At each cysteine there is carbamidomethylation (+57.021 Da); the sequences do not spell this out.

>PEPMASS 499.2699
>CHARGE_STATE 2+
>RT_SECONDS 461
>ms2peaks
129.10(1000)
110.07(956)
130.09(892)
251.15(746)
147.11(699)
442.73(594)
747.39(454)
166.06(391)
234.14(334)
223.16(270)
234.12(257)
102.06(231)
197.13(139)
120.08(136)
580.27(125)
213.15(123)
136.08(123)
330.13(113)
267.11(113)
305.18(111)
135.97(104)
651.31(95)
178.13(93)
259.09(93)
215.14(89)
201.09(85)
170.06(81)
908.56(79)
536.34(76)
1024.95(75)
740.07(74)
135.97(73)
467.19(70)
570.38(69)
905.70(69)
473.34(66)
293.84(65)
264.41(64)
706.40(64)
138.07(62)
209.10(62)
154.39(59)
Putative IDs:
#1 LHAEELASK: 99%
PTMs: none
Chemical formula: C43H72N12O15
Precursor error: +1.2 ppm
Intensity explained: 72%
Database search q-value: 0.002
From protein: Golgin subfamily A member 4 (Golga4, Q91VW5)
Taxon: Mus musculus
Fragment matches: {"y(1)-H2O": 129.10, "immonium H": 110.07, "y(1)-NH3": 130.09, "b(2)": 251.15, "y(1)": 147.11, "y(8)²⁺": 442.73, "y(7)": 747.39, "y(2)": 234.14, "a(2)": 223.16, "immonium E": 102.06, "b(5)": 580.27, "int(AEE)": 330.13, "y(3)": 305.18, "int(EE)": 259.09, "int(AE)": 201.09, "int(HAEE)": 467.19, "int(HA)": 209.10}

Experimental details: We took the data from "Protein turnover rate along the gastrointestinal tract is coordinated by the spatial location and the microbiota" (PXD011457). Source species: Mus musculus. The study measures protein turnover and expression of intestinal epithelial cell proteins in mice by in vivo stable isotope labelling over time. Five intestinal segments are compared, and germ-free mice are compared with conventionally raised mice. Recorded for this sample: fraction: SAX fraction pH 3. enzyme=trypsin. Fragmentation mode: HCD.